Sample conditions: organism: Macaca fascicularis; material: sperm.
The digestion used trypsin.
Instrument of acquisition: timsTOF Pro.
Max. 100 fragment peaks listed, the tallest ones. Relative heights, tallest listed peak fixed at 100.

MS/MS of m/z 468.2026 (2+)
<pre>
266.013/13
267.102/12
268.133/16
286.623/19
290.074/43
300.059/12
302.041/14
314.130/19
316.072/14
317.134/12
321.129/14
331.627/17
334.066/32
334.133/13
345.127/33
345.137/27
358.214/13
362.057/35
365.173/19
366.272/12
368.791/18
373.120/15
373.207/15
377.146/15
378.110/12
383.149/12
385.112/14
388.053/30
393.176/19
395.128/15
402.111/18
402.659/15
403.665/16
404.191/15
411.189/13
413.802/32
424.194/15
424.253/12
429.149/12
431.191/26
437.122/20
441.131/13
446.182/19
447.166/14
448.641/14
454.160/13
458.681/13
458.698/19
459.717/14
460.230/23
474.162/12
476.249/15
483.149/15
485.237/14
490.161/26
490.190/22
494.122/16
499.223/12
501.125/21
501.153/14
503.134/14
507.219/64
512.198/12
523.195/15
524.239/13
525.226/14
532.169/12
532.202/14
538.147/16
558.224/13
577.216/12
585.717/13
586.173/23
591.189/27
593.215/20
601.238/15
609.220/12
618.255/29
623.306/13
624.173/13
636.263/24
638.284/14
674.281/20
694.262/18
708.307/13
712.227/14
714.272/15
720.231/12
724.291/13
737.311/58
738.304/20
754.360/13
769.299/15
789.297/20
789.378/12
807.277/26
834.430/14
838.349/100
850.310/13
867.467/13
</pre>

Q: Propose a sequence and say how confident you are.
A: PTTENMDK - 99%

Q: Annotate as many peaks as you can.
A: 345.137 is internal-TEN, 393.176 is y_3+, 411.189 is b_4-H2O+, 446.182 is internal-TTEN, 490.190 is y_4-NH3+, 507.219 is y_4+, 525.226 is b_5-H2O+, 618.255 is y_5-H2O+, 636.263 is y_5+, 674.281 is b_6+, 737.311 is y_6+, 789.297 is b_7+, 838.349 is y_7+

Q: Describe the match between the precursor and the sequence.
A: -17.0 ppm, based on a calculated m/z of 468.2106.